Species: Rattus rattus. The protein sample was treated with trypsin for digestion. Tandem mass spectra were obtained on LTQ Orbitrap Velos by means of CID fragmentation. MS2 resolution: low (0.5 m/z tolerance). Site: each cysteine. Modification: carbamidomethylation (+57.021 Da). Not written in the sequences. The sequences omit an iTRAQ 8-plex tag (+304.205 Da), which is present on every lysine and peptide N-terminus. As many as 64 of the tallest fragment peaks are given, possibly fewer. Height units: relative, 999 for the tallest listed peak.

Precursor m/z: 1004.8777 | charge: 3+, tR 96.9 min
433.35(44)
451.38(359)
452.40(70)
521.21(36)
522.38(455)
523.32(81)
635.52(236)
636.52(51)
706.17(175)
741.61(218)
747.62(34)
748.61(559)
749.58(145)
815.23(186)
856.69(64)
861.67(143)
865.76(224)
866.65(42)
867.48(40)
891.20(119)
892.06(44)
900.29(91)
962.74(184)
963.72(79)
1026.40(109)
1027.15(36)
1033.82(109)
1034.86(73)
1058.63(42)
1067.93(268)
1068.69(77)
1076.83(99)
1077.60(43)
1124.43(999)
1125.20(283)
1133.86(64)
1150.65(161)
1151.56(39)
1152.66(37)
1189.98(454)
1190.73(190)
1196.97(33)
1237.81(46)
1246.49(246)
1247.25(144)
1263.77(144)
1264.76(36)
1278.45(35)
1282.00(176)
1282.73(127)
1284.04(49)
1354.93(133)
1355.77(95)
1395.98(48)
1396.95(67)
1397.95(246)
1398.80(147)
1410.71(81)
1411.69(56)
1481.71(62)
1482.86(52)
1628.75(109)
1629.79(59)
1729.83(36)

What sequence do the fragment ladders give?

In neutral form, the 3+ precursor at m/z 1004.8777 has a mass of 3011.611 Da.

y series, read from the C-terminus, starting from water plus a proton (19.018):
y1 451.38: +432.36 = K(+304.21)
y2 522.38: +71.00 = A
y3 635.52: +113.14 = L/I
y4 748.61: +113.09 = L/I
y5 861.67: +113.06 = L/I
y6 962.74: +101.07 = T
y7 1033.82: +71.08 = A
y8 1196.97: +163.15 = Y
From the final y ion to the full peptide (MH+): 1815.65 = a gap of unknown composition

b series, read from the N-terminus, starting from a proton (1.007):
b(n) 1150.65: +1149.64 = a gap of unknown composition
b(n) 1263.77: +113.12 = L/I
b(n) 1410.71: +146.94 = tentatively F, or M(+15.99)
b(n) 1481.71: +71.00 = A
b(n) 1628.75: +147.04 = F
b(n) 1729.83: +101.08 = T

Given the precursor mass, the b ion at 1729.83 and the y ion at 1196.97 break bonds that are 86.83 apart: S

Combined: {1149.64}L{146.94}AFTSYATLLLAK. These steps give only the mass of each gap. L is written for L/I.

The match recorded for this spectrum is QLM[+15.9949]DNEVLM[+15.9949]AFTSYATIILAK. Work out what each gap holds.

The gap of 1149.64 is [+304.2054]-QLM[+15.9949]DNEV, calculated 1149.564.
The gap of 146.94 is M[+15.9949], calculated 147.035.
Peptide mass: 3011.617 Da (calculated).

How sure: 0.99
Fragment annotation: y1 (451.38) | y1 isotope (452.40) | y2 (522.38) | y2 isotope (523.32) | y3 (635.52) | y3 isotope (636.52) | b9²⁺ (706.17) | b10²⁺ (741.61) | y4 (748.61) | y4 isotope (749.58) | b11²⁺ (815.23) | b12-H2O²⁺ (856.69) | y5 (861.67) | b12²⁺ (865.76) | b13-H2O²⁺ (900.29) | y6 (962.74) | y6 isotope (963.72) | b15²⁺ (1026.40) | y7 (1033.82) | y7 isotope (1034.86) | b16²⁺ (1076.83) | b17-H2O²⁺ (1124.43) | b7 (1150.65) | b7 isotope (1151.56) | b18²⁺ (1189.98) | y8 (1196.97) | b19²⁺ (1246.49) | b8 (1263.77) | b8 isotope (1264.76) | b20²⁺ or y20-H2O²⁺ (1282.00) | b9 (1410.71) | b9 isotope (1411.69) | b10 (1481.71) | b10 isotope (1482.86) | b11 (1628.75) | b11 isotope (1629.79) | b12 (1729.83)